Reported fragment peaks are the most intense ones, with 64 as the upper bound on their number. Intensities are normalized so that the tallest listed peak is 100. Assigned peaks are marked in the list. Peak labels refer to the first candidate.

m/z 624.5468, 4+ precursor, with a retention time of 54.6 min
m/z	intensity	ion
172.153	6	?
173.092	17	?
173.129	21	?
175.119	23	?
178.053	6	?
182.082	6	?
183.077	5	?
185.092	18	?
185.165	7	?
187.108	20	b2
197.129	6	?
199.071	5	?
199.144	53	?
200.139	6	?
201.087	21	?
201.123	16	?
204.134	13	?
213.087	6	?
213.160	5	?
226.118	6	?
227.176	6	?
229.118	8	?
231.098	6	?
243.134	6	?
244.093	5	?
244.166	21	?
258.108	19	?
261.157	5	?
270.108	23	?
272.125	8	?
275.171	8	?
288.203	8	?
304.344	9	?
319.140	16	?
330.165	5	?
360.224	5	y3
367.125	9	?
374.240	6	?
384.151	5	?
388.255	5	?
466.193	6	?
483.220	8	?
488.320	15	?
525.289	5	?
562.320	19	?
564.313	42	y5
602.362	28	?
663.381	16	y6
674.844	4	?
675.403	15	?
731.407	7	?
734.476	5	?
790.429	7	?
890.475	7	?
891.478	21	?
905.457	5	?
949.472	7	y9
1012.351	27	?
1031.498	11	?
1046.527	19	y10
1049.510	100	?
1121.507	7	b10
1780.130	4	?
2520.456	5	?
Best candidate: SVEMHHESLAEAQPGDNVGFNVK, probability 0.90
Modifications: none
Monoisotopic mass: 2494.1547 Da
Error: +1.4 ppm
Share of listed intensity explained: 14%
Precursor neutral mass: 2494.158 Da

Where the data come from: Proteins were proteolysed with trypsin. Which instrument? Q Exactive.